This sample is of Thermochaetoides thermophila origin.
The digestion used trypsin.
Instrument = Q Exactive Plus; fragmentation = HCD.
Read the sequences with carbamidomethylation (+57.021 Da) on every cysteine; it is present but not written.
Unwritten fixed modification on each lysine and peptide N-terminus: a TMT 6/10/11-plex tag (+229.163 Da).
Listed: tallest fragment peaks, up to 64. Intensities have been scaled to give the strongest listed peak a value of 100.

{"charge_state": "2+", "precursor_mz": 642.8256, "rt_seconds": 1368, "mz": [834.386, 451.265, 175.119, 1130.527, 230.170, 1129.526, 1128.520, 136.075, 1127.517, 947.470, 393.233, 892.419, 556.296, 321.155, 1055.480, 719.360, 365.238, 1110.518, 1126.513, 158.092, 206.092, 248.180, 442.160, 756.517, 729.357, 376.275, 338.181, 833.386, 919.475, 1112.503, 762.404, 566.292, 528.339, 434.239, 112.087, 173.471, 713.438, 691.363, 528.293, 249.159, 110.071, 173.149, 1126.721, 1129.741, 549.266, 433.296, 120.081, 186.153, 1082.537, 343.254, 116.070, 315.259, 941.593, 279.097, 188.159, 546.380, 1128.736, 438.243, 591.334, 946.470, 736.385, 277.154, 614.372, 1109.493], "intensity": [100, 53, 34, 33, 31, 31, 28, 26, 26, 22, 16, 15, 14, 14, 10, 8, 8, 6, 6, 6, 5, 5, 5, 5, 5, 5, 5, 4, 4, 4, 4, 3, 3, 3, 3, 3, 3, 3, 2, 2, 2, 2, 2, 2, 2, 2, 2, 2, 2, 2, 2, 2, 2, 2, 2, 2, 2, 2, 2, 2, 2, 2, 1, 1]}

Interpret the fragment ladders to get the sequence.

The precursor at m/z 642.8256, charge 2+, has a neutral mass of 1283.637 Da.

y series, read from the C-terminus, starting from water plus a proton (19.018):
y1 175.119: +156.101 = R
y2 338.181: +163.062 = Y
y3 451.265: +113.084 = L/I
y4 566.292: +115.027 = D
y5 729.357: +163.065 = Y
y6 892.419: +163.062 = Y
Interval from the last y ion to the full peptide (MH+): 392.22 = Y with the terminal +229.16

b ions, from the N-terminus, starting at a proton (1.007):
b1 393.233: +392.226 = Y with the terminal +229.16
b2 556.296: +163.063 = Y
b3 719.360: +163.064 = Y
b4 834.386: +115.026 = D
b5 947.470: +113.084 = L/I
Step from the last b ion to MH+ less water: 319.16 = perhaps R + Y (order unknown)

The peptide assignment is YYYDIYR, for which the calculated mass is 1283.639 Da. The mass differences alone cannot distinguish L from I.

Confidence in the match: firm
Fragment matches:
- imm R-NH3, 112.087
- imm Y, 136.075
- y1-NH3, 158.092
- y1, 175.119
- tag ion, 230.170
- int. IY-CO, 249.159
- int. IY, 277.154
- int. YD, 279.097
- y2-NH3, 321.155
- y2, 338.181
- a1, 365.238
- b1, 393.233
- y3-NH3, 434.239
- int. YYD, 442.160
- y3, 451.265
- y4-NH3, 549.266
- b2, 556.296
- y4, 566.292
- a3, 691.363
- b3, 719.360
- y5, 729.357
- b4, 834.386
- y6, 892.419
- a5, 919.475
- b5, 947.470